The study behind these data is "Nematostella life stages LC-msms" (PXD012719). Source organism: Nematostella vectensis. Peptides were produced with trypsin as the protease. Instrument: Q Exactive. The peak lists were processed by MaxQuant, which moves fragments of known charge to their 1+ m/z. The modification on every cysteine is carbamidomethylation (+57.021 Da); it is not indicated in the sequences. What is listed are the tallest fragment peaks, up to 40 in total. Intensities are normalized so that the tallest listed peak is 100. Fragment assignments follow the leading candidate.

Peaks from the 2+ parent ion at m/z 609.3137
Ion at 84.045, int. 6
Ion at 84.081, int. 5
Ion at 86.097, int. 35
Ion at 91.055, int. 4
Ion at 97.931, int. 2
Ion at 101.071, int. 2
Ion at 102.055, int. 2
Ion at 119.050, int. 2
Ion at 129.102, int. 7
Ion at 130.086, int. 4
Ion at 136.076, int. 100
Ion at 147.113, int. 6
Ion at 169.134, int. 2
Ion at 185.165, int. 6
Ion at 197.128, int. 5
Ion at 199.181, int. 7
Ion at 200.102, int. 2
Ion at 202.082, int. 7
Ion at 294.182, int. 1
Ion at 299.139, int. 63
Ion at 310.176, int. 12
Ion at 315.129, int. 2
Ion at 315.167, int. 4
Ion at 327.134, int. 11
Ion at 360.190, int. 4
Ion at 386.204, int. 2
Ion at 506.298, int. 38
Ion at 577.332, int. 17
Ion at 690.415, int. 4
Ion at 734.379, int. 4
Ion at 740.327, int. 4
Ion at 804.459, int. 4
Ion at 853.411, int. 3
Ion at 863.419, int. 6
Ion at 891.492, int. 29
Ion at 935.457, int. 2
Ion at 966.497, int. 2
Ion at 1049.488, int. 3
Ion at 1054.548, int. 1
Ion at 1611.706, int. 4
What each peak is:
147.113 → y1
310.176 → y2
506.298 → y4
577.332 → y5
690.415 → y6
804.459 → y7
891.492 → y8
1054.548 → y9
327.134 → b2
129.102 → y1-H2O
130.086 → y1-NH3
299.139 → a2
169.134 → internal PV-CO
197.128 → internal PV
202.082 → internal SN
315.167 → internal SNL
360.190 → internal PVY
386.204 → internal SNLA
84.081 → imm K-NH3
86.097 → imm L/I
136.076 → imm Y
Matches:
1. YYSNLAPVYK (confidence 0.99)
Modifications: none